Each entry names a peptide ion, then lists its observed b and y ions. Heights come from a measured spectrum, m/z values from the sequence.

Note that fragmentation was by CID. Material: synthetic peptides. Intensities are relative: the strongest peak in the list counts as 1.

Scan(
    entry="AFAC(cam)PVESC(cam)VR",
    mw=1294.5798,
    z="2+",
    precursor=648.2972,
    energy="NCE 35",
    masses=[219.113, 274.187, 290.150, 375.184, 423.711, 434.218, 450.181, 503.726, 521.250, 539.244, 547.233, 612.779, 749.361, 775.344, 846.414, 862.376, 1006.444, 1022.407, 1077.482, 1121.475],
    heights=[0.06, 0.01, 0.07, 0.01, 0.07, 0.03, 0.21, 0.31, 0.11, 0.15, 0.01, 0.03, 0.02, 0.07, 1.00, 0.01, 0.11, 0.01, 0.10, 0.03],
    annotation=["b2", "y2", "b3", "y6^2+", "y7^2+", "y3", "b4", "y8^2+", "y4", "y9^2+", "b5", "y10^2+", "y6", "b7", "y7", "b8", "y8", "b9", "y9", "b10"]
)

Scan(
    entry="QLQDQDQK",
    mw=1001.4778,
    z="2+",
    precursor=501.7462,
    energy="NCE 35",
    masses=[147.113, 242.150, 275.171, 317.146, 370.208, 381.175, 390.198, 437.717, 485.235, 518.257, 613.294, 633.284, 728.321, 761.342, 856.380, 874.427],
    heights=[0.01, 0.16, 0.26, 0.04, 0.13, 0.15, 0.21, 0.15, 1.00, 0.15, 0.09, 0.41, 0.20, 0.21, 0.09, 0.04],
    annotation=["y1", "b2", "y2", "y5^2+", "b3", "y6^2+", "y3", "y7^2+", "b4", "y4", "b5", "y5", "b6", "y6", "b7", "y7"]
)

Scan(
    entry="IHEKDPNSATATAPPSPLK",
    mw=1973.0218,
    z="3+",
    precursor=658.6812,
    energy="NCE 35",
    masses=[251.150, 260.197, 271.171, 312.161, 319.697, 355.216, 357.250, 380.193, 405.740, 417.709, 441.258, 444.282, 461.225, 491.782, 496.743, 508.288, 527.301, 541.334, 547.267, 582.786, 623.315, 627.838, 633.310, 638.387, 668.828, 676.364, 709.424, 717.355, 720.367, 765.881, 797.925, 809.397, 810.472, 834.410, 857.923, 862.447, 881.509, 914.465, 921.442, 930.976, 982.557, 992.480, 1053.594, 1093.527, 1140.626, 1164.564, 1254.669, 1265.612, 1336.649, 1351.722, 1466.749],
    heights=[0.08, 0.01, 0.01, 0.01, 0.03, 0.01, 0.03, 0.04, 0.01, 0.02, 0.01, 0.01, 0.02, 0.02, 0.11, 0.02, 0.01, 0.03, 0.15, 0.29, 0.07, 0.02, 0.29, 1.00, 0.27, 0.03, 0.20, 0.04, 0.01, 0.01, 0.03, 0.06, 0.31, 0.03, 0.01, 0.20, 0.14, 0.06, 0.02, 0.01, 0.12, 0.05, 0.01, 0.01, 0.01, 0.01, 0.01, 0.01, 0.01, 0.01, 0.01],
    annotation=["b2", "y2", "y5^2+", "b5^2+", "y6^2+", "y7^2+", "y3", "b3", "y8^2+", "b7^2+", "y9^2+", "y4", "b8^2+", "y10^2+", "b9^2+", "b4", "y11^2+", "y5", "b10^2+", "b11^2+", "b5", "y13^2+", "b12^2+", "y6", "b13^2+", "y14^2+", "y7", "b14^2+", "b6", "b15^2+", "y16^2+", "b16^2+", "y8", "b7", "b17^2+", "y17^2+", "y9", "b18^2+", "b8", "y18^2+", "y10", "b9", "y11", "b10", "y12", "b11", "y13", "b12", "b13", "y14", "y15"]
)

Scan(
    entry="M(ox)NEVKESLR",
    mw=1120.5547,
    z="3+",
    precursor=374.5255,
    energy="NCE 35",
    masses=[144.605, 175.119, 188.121, 252.642, 262.086, 288.203, 316.690, 366.224, 374.171, 375.235, 391.128, 417.687, 430.745, 474.229, 487.767, 490.197, 504.278, 618.292, 632.373, 731.441, 747.334, 834.366, 947.450],
    heights=[0.01, 0.20, 0.03, 0.04, 0.15, 0.11, 0.32, 1.00, 0.01, 0.03, 0.20, 0.03, 0.30, 0.02, 0.38, 0.13, 0.42, 0.01, 0.01, 0.01, 0.01, 0.01, 0.01],
    annotation=["y2^2+", "y1", "y3^2+", "y4^2+", "b2", "y2", "y5^2+", "y6^2+", "b6^2+", "y3", "b3", "b7^2+", "y7^2+", "b8^2+", "y8^2+", "b4", "y4", "b5", "y5", "y6", "b6", "b7", "b8"]
)

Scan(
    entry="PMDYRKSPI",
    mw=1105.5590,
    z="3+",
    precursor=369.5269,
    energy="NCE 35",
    masses=[132.102, 222.644, 229.101, 229.155, 300.695, 332.150, 344.127, 382.227, 396.197, 439.713, 439.740, 444.282, 488.239, 505.260, 507.191, 600.383, 663.292, 763.446, 791.387, 878.419, 878.473],
    heights=[0.01, 0.01, 0.04, 0.04, 0.01, 0.01, 0.46, 1.00, 0.01, 0.04, 0.04, 0.01, 0.03, 0.09, 0.01, 0.01, 0.01, 0.01, 0.01, 0.01, 0.01],
    annotation=["y1", "y4^2+", "b2", "y2", "y5^2+", "b5^2+", "b3", "y6^2+", "b6^2+", "b7^2+", "y7^2+", "y4", "b8^2+", "y8^2+", "b4", "y5", "b5", "y6", "b6", "b7", "y7"]
)

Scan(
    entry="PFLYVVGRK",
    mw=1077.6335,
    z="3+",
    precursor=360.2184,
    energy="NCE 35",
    masses=[147.113, 152.111, 180.621, 230.156, 245.128, 279.690, 303.214, 417.763, 459.304, 466.771, 491.298, 521.276, 558.372, 620.344, 719.413, 721.436, 776.434, 834.520],
    heights=[0.01, 0.01, 0.02, 0.27, 0.21, 0.05, 0.01, 0.65, 0.69, 0.01, 1.00, 0.39, 0.12, 0.28, 0.01, 0.05, 0.01, 0.01],
    annotation=["y1", "y2^2+", "y3^2+", "y4^2+", "b2", "y5^2+", "y2", "y7^2+", "y4", "b8^2+", "y8^2+", "b4", "y5", "b5", "b6", "y6", "b7", "y7"]
)

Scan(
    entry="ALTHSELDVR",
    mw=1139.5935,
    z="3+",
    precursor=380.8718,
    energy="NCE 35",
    masses=[175.119, 185.128, 195.111, 212.121, 251.653, 255.637, 274.187, 286.176, 316.174, 320.158, 359.690, 376.701, 389.214, 423.235, 428.220, 434.214, 478.743, 483.748, 502.298, 510.267, 535.285, 631.341, 639.310, 718.373, 752.394, 867.421],
    heights=[0.01, 0.08, 0.01, 0.01, 0.02, 0.01, 0.14, 0.01, 0.01, 0.02, 0.01, 0.01, 0.05, 0.01, 0.01, 0.07, 1.00, 0.01, 0.03, 0.01, 0.07, 0.01, 0.02, 0.01, 0.01, 0.01],
    annotation=["y1", "b2", "y3^2+", "b4^2+", "y4^2+", "b5^2+", "y2", "b3", "y5^2+", "b6^2+", "y6^2+", "b7^2+", "y3", "b4", "y7^2+", "b8^2+", "y8^2+", "b9^2+", "y4", "b5", "y9^2+", "y5", "b6", "y6", "b7", "b8"]
)

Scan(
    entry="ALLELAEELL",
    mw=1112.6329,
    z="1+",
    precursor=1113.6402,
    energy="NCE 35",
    masses=[374.229, 427.255, 503.271, 540.339, 574.308, 611.376, 687.392, 740.419, 816.435, 869.461, 929.519, 982.546, 1042.603],
    heights=[0.01, 0.01, 0.01, 0.02, 0.01, 0.05, 0.01, 0.10, 0.01, 0.56, 0.01, 1.00, 0.01],
    annotation=["y3", "b4", "y4", "b5", "y5", "b6", "y6", "b7", "y7", "b8", "y8", "b9", "y9"]
)

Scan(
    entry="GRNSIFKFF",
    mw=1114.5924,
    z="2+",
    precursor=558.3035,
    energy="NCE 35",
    masses=[166.086, 214.130, 264.648, 313.155, 328.173, 338.182, 351.205, 402.230, 415.205, 441.250, 475.764, 528.289, 588.318, 675.357, 701.402, 788.434, 803.452, 902.477, 950.521],
    heights=[0.02, 0.01, 0.01, 0.20, 0.01, 0.01, 0.01, 0.03, 0.01, 0.05, 1.00, 0.11, 0.03, 0.23, 0.01, 0.01, 0.41, 0.01, 0.02],
    annotation=["y1", "b2", "b5^2+", "y2", "b3", "b6^2+", "y5^2+", "b7^2+", "b4", "y3", "b8^2+", "b5", "y4", "b6", "y5", "y6", "b7", "y7", "b8"]
)

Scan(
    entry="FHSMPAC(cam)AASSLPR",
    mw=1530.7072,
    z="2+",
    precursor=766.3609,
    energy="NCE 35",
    masses=[272.172, 285.135, 351.201, 372.167, 385.256, 416.167, 431.216, 472.288, 487.205, 503.207, 515.261, 559.320, 574.237, 600.260, 624.297, 630.357, 671.297, 679.305, 692.827, 701.394, 831.328, 861.425, 902.365, 932.462, 973.402, 1029.515, 1060.434, 1147.466, 1160.555, 1247.587, 1260.550, 1357.603, 1384.646],
    heights=[0.03, 0.37, 0.01, 0.21, 0.04, 0.01, 0.01, 0.05, 0.03, 0.25, 0.04, 0.07, 0.02, 0.03, 0.03, 0.07, 0.07, 0.02, 0.14, 0.16, 0.04, 0.03, 0.05, 0.04, 0.06, 1.00, 0.02, 0.03, 0.33, 0.58, 0.06, 0.02, 0.03],
    annotation=["y2", "b2", "y7^2+", "b3", "y3", "b7^2+", "y8^2+", "y4", "b9^2+", "b4", "y10^2+", "y5", "b11^2+", "b5", "y12^2+", "y6", "b6", "b13^2+", "y13^2+", "y7", "b7", "y8", "b8", "y9", "b9", "y10", "b10", "b11", "y11", "y12", "b12", "b13", "y13"]
)

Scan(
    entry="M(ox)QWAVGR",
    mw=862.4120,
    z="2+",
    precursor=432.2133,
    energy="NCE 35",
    masses=[175.119, 232.140, 276.101, 294.666, 331.209, 358.696, 402.246, 462.181, 533.218, 588.325, 632.286, 689.308, 716.384],
    heights=[0.04, 0.37, 0.36, 0.01, 0.24, 0.01, 0.73, 0.30, 0.15, 1.00, 0.15, 0.02, 0.05],
    annotation=["y1", "y2", "b2", "y5^2+", "y3", "y6^2+", "y4", "b3", "b4", "y5", "b5", "b6", "y6"]
)

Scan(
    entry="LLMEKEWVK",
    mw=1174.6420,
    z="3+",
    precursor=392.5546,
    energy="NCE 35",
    masses=[123.594, 147.113, 216.634, 227.175, 246.181, 281.155, 308.180, 345.203, 358.216, 372.702, 409.724, 432.261, 465.741, 487.258, 515.276, 531.786, 561.303, 615.353, 689.398, 744.396, 818.441, 930.475, 949.481],
    heights=[0.01, 0.03, 0.01, 0.42, 0.01, 0.01, 0.01, 0.03, 0.02, 0.01, 0.08, 0.03, 0.02, 0.02, 0.01, 1.00, 0.03, 0.01, 0.04, 0.01, 0.02, 0.01, 0.01],
    annotation=["y2^2+", "y1", "y3^2+", "b2", "y2", "y4^2+", "b5^2+", "y5^2+", "b3", "b6^2+", "y6^2+", "y3", "b7^2+", "b4", "b8^2+", "y8^2+", "y4", "b5", "y5", "b6", "y6", "b7", "y7"]
)